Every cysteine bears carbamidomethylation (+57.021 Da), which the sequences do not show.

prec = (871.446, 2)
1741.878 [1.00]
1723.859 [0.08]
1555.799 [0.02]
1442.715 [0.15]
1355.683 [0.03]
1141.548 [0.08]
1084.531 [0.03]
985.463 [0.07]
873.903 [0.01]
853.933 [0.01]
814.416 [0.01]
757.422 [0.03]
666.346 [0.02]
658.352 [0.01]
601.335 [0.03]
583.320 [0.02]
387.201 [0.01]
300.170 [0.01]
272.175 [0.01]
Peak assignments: 666.35 [y6] | 985.46 [y9] | 1084.53 [y10] | 1141.55 [y11] | 1355.68 [y12] | 1442.72 [y13] | 1555.80 [y14] | 300.17 [b2] | 387.20 [b3] | 601.34 [b4] | 658.35 [b5] | 757.42 [b6] | 583.32 [b4-H2O] | 272.18 [a2] | 1741.88 [precursor]
Likeliest peptide: WLSK(+86.04)GVDGFSFDAVK
Probability correct: 0.90
Competing matches: nothing close
Chemical formula: C82H120N18O24
Monoisotopic mass: 1740.8723 Da
Backbone bonds with an ion: 7 of 14
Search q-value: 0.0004
Residues the ladder does not order: D7-F9, S10-K15

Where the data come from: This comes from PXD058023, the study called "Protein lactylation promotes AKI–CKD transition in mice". The sample derives from Mus musculus. Sample details: material: kidney. Digestion: trypsin. Data were collected on timsTOF Pro. Where isotope peaks gave a fragment's charge, it was converted to its singly charged m/z.